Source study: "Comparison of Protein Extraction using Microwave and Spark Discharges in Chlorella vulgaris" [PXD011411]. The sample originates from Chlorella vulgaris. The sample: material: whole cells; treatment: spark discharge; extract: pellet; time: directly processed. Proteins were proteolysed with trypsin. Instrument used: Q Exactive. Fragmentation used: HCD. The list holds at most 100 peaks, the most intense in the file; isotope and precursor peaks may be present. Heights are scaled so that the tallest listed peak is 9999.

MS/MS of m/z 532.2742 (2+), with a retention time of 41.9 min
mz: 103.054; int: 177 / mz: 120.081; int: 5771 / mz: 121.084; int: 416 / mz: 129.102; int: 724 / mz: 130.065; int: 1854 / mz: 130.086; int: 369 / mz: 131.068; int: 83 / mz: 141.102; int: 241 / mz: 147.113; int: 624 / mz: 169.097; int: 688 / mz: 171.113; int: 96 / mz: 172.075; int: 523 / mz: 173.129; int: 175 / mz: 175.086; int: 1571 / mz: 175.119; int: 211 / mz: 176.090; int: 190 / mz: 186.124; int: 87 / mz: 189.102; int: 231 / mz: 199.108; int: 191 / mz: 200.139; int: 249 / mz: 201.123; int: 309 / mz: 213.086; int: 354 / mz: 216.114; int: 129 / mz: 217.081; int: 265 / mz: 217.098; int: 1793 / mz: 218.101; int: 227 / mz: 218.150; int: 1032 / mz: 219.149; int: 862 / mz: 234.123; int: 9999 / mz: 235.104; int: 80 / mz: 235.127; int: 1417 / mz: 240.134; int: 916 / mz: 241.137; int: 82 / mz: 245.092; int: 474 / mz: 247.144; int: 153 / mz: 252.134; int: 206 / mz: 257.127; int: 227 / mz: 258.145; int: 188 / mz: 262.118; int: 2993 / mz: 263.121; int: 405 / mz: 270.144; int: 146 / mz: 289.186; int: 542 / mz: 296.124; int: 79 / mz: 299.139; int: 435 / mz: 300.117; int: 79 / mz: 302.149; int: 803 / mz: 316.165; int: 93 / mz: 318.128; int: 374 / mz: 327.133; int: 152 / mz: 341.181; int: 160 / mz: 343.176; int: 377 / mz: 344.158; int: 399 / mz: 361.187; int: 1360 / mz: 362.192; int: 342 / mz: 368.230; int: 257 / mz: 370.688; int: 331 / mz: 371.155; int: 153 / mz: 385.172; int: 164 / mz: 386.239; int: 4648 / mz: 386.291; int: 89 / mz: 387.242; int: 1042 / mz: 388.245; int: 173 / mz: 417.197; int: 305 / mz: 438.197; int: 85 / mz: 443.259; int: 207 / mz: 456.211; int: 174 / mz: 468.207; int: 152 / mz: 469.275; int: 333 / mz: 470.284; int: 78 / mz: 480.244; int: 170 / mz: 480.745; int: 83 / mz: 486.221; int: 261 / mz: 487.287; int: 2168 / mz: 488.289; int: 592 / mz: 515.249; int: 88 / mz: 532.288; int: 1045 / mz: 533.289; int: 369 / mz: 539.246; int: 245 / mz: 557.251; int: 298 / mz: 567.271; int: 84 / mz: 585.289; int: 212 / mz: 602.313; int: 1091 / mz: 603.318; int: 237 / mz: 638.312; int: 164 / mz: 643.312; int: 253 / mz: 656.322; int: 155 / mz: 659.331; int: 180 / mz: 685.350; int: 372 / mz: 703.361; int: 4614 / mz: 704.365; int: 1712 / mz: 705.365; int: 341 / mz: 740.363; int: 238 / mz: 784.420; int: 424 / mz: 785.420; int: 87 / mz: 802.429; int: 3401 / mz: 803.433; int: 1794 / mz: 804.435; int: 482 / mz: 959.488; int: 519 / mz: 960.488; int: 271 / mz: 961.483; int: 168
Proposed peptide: NFVTDTPAAK (99%)
Mods: none
Formula: C47H74N12O16
Mass error: -0.7 ppm
Explained intensity: 79%
Cleavages seen: 8 of 9
Taxon: Chlorella vulgaris
Observed mass: 1062.534 Da
Stretches of unproven order: N1-F2
Labelled peaks:
120.081,Imm-F
121.084,Imm-F M+1
129.102,y1-H2O+
130.086,y1-NH3+
141.102,int(PA-CO)
147.113,y1+
169.097,int(PA)
171.113,int(TP-CO)
199.108,int(TP)
200.139,y2-H2O+
201.123,y2-NH3+
217.081,int(TD)
218.150,y2+
219.149,int(FV-CO)
234.123,a2+
235.127,a2+ M+1
240.134,int(PAA)
241.137,int(PAA) M+1
245.092,b2-NH3+
247.144,int(FV)
252.134,int(TPA-H2O)
262.118,b2+
263.121,b2+ M+1
270.144,int(TPA)
289.186,y3+
300.117,int(TDT-H2O)
318.128,int(TDT)
341.181,int(TPAA)
343.176,b3-H2O+
344.158,b3-NH3+
361.187,b3+
362.192,b3+ M+1
368.230,y4-H2O+
385.172,int(DTPA)
386.239,y4+
387.242,y4+ M+1
388.245,y4+ M+2
417.197,int(VTDT)
469.275,y5-H2O+
487.287,y5+
488.289,y5+ M+1
585.289,y6-NH3+
602.313,y6+
603.318,y6+ M+1
685.350,y7-H2O+
703.361,y7+
704.365,y7+ M+1
705.365,y7+ M+2
784.420,y8-H2O+
785.420,y8-H2O+ M+1
802.429,y8+
803.433,y8+ M+1
804.435,y8+ M+2